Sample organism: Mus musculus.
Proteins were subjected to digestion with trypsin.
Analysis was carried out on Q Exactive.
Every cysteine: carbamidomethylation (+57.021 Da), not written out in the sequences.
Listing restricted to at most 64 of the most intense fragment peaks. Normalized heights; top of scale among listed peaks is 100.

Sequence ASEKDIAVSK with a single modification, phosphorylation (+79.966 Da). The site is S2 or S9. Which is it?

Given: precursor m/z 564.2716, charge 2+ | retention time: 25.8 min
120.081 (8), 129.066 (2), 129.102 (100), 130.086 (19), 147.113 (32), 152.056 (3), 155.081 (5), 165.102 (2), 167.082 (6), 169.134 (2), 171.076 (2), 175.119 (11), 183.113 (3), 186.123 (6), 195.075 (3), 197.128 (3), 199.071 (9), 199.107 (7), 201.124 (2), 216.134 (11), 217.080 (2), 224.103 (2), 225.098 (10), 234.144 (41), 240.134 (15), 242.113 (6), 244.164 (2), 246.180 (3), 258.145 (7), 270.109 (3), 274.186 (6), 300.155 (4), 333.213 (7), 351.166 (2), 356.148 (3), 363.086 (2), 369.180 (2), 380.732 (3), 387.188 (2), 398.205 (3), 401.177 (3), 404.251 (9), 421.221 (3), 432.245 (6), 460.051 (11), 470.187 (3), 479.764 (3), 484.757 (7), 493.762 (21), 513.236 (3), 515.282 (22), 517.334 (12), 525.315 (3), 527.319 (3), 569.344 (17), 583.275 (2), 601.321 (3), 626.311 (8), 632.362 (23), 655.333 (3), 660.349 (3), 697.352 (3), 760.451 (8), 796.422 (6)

The site is S2, and the peptide is written AS[+79.9663]EKDIAVSK. Ion(s) y2 at 234.144, y5 at 517.334 and y6 at 632.362: match for S2, no match for S9.

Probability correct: 99%
Marked peaks: 129.102 is y1-H2O, 130.086 is y1-NH3, 147.113 is y1, 216.134 is y2-H2O, 234.144 is y2, 240.134 is internal-AVS-H2O, 258.145 is internal-AVS, 270.109 is b3-H3PO4, 300.155 is internal-DIA, 333.213 is y3, 380.732 is y7(2+), 398.205 is b4-H3PO4, 404.251 is y4, 479.764 is y9-H3PO4(2+), 515.282 is prec-H3PO4(2+), 517.334 is y5, 626.311 is b6-H3PO4, 632.362 is y6, 697.352 is b7-H3PO4, 760.451 is y7, 796.422 is b8-H3PO4